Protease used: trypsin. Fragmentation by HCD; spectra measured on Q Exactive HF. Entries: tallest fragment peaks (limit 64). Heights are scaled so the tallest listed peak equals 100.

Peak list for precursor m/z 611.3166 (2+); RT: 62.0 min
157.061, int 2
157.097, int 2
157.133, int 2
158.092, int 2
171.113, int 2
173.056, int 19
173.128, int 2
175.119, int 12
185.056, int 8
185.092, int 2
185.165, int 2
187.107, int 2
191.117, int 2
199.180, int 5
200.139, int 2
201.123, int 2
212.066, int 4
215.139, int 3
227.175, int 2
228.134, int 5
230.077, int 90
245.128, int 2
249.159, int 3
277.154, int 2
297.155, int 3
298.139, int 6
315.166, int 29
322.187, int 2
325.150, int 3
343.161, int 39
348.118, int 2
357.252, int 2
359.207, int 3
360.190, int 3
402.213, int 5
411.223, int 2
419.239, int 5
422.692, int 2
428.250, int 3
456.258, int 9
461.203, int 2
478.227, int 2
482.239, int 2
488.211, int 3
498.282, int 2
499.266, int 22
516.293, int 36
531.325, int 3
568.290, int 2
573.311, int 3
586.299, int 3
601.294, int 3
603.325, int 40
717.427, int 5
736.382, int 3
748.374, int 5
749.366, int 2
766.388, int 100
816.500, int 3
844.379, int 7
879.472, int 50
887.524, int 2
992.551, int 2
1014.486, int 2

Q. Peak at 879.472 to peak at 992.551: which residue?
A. The residue mass of leucine or isoleucine (L/I) is 113.084, which matches the gap of 113.079.

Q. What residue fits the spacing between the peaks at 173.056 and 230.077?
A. The spacing of 57.021 matches glycine (G), whose residue mass is 57.021.

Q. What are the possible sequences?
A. {"DGGLIYSPPFR": 0.99}

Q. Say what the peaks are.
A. y1 at 175.119; y2 at 322.187; y3 at 419.239; y4 at 516.293; y5 at 603.325; y6 at 766.388; y7 at 879.472; y8 at 992.551; b2 at 173.056; b3 at 230.077; b4 at 343.161; y1-NH3 at 158.092; y3-NH3 at 402.213; y4-H2O at 498.282; y4-NH3 at 499.266; y5-NH3 at 586.299; y6-H2O at 748.374; y6-NH3 at 749.366; b3-H2O at 212.066; b4-H2O at 325.150; b6-H2O at 601.294; a4 at 315.166; int(SP-CO) at 157.097; int(GL) at 171.113; int(SP) at 185.092; int(LI-CO) at 199.180; int(LI) at 227.175; int(GGL) at 228.134; int(PF) at 245.128; int(IY-CO) at 249.159; int(IY) at 277.154

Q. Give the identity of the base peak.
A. m/z 766.388 corresponds to y6, i.e. the last 6 residues (YSPPFR), charge 1+.

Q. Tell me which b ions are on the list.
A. b2, b3 and b4.